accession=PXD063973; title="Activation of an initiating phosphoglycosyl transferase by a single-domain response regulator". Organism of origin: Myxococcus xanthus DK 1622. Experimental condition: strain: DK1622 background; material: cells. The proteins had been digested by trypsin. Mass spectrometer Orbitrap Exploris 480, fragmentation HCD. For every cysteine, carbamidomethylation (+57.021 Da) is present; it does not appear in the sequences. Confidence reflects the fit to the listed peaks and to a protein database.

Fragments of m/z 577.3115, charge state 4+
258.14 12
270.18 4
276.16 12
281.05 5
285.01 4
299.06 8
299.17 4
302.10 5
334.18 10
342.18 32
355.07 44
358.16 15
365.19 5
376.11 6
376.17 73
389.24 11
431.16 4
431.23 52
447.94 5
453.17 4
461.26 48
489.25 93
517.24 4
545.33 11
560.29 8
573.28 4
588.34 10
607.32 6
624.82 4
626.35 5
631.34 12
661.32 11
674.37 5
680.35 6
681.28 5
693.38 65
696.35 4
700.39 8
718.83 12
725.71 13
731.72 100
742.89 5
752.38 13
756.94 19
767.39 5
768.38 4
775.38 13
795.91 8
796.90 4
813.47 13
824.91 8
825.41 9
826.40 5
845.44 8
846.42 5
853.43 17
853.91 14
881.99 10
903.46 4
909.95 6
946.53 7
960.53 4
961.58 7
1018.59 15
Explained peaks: 276.16 is y2 +EK | 389.24 is y3 +I | 545.33 is y5 +GV | 700.39 is y12++ | 756.94 is y13++ +I | 813.47 is y14++ +L | 881.99 is y15++ +H | 588.34 is y15+++ | 946.53 is y16++ +E | 674.37 is y17+++ +E | 693.38 is y18+++ +G | 731.72 is y19+++ +D | 681.28 is b6 | 775.38 is b13++ | 824.91 is b14++ +V | 909.95 is b16++ +LG | 258.14 is a3 | 302.10 is internal DGE | 453.17 is internal GEEH | 825.41 is b14++ isotope
Match: LDGEEHLILREEDVLGVIEK (almost certain, 99%)
Theoretical neutral mass: 2305.2165 Da
Error: +0.2 ppm
Backbone bonds with an ion: 14 of 19
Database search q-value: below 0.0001
Source protein: Co-chaperonin GroES (groES, Q1D2S2)
Species: Myxococcus xanthus
Neutral mass: 2305.217 Da
Order taken from the database: L9-D13, E19-K20